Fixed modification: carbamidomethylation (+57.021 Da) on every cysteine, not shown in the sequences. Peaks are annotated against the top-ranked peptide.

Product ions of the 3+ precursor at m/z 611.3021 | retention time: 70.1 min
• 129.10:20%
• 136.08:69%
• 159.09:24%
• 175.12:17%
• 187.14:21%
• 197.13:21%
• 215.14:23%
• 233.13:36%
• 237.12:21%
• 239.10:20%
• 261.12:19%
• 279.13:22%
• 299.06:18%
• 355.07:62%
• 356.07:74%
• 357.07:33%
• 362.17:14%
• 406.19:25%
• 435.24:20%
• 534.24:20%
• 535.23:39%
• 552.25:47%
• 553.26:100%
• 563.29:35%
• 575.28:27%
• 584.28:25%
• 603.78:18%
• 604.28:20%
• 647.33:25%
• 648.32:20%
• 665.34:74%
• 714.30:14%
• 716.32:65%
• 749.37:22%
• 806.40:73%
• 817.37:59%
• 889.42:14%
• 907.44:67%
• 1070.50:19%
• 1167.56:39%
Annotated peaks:
136.08  Imm-Y
159.09  Imm-W
261.12  y2-H2O
279.13  y2
362.17  PYT internal
435.24  y3
534.24  b5-H2O
535.23  b5-NH3
552.25  b5
563.29  y4
575.28  y9-H2O²⁺
584.28  y9²⁺
647.33  b6-H2O
648.32  b6-NH3
665.34  b6
749.37  y5
806.40  y6
907.44  y7
1070.50  y8
1167.56  y9
Likeliest peptide: QHTNALPYTGWQRPY
Confidence: very strong
Other contenders: none in contention
Mods: none; Chemical formula: C84H118N24O23; Theoretical neutral mass: 1830.8802 Da; Error: +2.3 ppm; Share of listed intensity explained: 51%; Cleavages seen: 9 of 14; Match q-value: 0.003; From protein: Fibronectin type-III domain-containing protein (WBGene00107389, A0A8R1UDF7); Protein's organism: Pristionchus pacificus; Peptide ends: one end was not made by the enzyme; Residues the ladder does not order: Q1-A5, P14-Y15

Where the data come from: The study's record names Caenorhabditis briggsae and Pristionchus pacificus. The study tests whether the nematode GTSF-1 binds the RNA-dependent RNA polymerase RRF-3, rather than PIWI, across nematode species, and maps the binding domain. Immunoprecipitation with mass spectrometry of GTSF-1 from gravid adult lysates of C. briggsae and P. pacificus was compared with rabbit IgG control pull-downs or gtsf-1 deletion animals, with 4 biological replicates. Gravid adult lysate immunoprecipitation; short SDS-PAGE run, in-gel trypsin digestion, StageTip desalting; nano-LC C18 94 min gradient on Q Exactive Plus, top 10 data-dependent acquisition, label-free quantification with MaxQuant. The sample: material: whole animals (gravid adults); genotype: wild type; treatment: IgG control (rabbit IgG); time: adult; extract: immunoprecipitation. The proteins were cleaved with trypsin. MS instrument: Q Exactive Plus | fragmentation: HCD.